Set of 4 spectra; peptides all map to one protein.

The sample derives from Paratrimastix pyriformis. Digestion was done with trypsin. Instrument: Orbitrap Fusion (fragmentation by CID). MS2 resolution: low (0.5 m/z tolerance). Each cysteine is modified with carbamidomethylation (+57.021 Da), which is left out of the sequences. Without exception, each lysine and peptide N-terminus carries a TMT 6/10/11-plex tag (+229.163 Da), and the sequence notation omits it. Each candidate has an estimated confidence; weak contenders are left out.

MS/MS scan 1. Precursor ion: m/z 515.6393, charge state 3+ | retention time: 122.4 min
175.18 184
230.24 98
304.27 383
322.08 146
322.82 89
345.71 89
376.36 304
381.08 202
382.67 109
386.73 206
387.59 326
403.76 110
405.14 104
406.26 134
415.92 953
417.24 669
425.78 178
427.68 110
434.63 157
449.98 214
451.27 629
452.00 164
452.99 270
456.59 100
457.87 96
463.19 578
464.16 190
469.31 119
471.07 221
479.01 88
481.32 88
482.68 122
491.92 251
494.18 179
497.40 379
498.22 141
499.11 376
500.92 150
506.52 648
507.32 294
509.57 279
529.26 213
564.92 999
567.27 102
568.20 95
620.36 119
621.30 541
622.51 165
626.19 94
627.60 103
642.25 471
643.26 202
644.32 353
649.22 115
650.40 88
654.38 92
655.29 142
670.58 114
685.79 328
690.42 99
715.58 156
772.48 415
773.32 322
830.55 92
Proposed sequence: SLVIMGAQVLER [confident, 99%]
Peak labels: 175.18 is y(1); 304.27 is y(2); 417.24 is y(3); 644.32 is y(5); 322.82 is y(5)++; 772.48 is y(7); 386.73 is y(7)++; 529.26 is b(3); 642.25 is b(4); 830.55 is b(6); 415.92 is b(6)++; 451.27 is b(7)++; 564.92 is b(9)++; 621.30 is b(10)++; 685.79 is b(11)++; 506.52 is b(8)-H2O++; 643.26 is b(4) isotope

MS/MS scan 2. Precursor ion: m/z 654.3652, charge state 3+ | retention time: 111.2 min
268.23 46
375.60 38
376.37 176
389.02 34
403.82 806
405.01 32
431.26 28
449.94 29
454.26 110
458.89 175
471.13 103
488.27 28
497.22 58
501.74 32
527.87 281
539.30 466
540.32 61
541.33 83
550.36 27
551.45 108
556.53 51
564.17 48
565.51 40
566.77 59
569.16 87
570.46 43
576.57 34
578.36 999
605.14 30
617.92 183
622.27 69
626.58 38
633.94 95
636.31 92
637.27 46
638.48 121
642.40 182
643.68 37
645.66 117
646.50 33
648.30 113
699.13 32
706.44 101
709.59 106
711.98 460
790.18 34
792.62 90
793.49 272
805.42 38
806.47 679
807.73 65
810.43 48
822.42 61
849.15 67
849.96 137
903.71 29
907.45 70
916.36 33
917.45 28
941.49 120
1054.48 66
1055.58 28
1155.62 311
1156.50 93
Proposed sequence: QTTSYMLTPGLYK [confident, 99%]
Peak labels: 376.37 is y(1); 539.30 is y(2); 709.59 is y(4); 806.47 is y(5); 403.82 is y(5)++; 907.45 is y(6); 454.26 is y(6)++; 576.57 is y(8)++; 810.43 is b(5); 941.49 is b(6); 471.13 is b(6)++; 1054.48 is b(7); 527.87 is b(7)++; 1155.62 is b(8); 578.36 is b(8)++; 711.98 is b(11)++; 617.92 is b(9)-H2O++; 431.26 is a(2); 540.32 is y(2) isotope; 1055.58 is b(7) isotope; 1156.50 is b(8) isotope

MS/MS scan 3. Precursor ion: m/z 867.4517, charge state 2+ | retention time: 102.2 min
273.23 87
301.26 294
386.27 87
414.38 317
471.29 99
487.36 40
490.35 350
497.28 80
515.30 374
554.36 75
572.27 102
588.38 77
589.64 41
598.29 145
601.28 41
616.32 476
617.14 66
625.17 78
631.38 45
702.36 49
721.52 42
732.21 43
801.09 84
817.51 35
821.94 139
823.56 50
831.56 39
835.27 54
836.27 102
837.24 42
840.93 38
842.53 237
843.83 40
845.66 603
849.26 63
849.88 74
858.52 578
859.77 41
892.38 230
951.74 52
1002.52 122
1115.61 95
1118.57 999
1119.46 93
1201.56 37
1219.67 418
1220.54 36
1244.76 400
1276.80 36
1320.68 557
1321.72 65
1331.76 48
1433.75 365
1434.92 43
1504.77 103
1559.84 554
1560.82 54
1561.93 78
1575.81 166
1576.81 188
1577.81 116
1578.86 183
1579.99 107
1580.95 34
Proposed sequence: ALTTPECLESLDR [confident, 99%]
Peak labels: 490.35 is y(4); 892.38 is y(7); 1118.57 is y(9); 1219.67 is y(10); 1320.68 is y(11); 1433.75 is y(12); 301.26 is b(1); 414.38 is b(2); 515.30 is b(3); 616.32 is b(4); 842.53 is b(6); 1002.52 is b(7); 1115.61 is b(8); 1244.76 is b(9); 1331.76 is b(10); 1559.84 is b(12); 1201.56 is y(10)-H2O; 497.28 is b(3)-H2O; 598.29 is b(4)-H2O; 273.23 is a(1); 487.36 is a(3); 588.38 is a(4); 386.27 is y(3)-NH3 or a(2); 858.52 is parent-H2O++; 617.14 is b(4) isotope; 1119.46 is y(9) isotope; 1220.54 is y(10) isotope; 1321.72 is y(11) isotope; 1434.92 is y(12) isotope; 1560.82 is b(12) isotope

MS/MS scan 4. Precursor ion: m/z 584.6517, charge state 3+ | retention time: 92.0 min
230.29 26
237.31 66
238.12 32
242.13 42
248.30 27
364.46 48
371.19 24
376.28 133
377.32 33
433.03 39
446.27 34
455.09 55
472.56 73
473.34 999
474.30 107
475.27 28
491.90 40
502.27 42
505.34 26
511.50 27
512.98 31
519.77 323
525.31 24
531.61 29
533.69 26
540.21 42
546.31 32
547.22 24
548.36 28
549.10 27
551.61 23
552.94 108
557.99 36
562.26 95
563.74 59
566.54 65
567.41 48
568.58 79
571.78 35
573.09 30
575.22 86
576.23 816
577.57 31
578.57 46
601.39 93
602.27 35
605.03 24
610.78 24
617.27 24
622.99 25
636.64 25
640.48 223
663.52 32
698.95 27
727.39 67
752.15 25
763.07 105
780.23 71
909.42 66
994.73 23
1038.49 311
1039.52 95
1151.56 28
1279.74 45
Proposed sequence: INCYEELQPK [confident, 99%]
Peak labels: 376.28 is y(1); 473.34 is y(2); 601.39 is y(3); 617.27 is b(3); 909.42 is b(5); 1038.49 is b(6); 519.77 is b(6)++; 1151.56 is b(7); 576.23 is b(7)++; 1279.74 is b(8); 640.48 is b(8)++; 377.32 is y(1) isotope; 474.30 is y(2) isotope; 602.27 is y(3) isotope; 1039.52 is b(6) isotope

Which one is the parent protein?
CRE-RME-8 protein (PAPYR_609, A0ABQ8UXX0).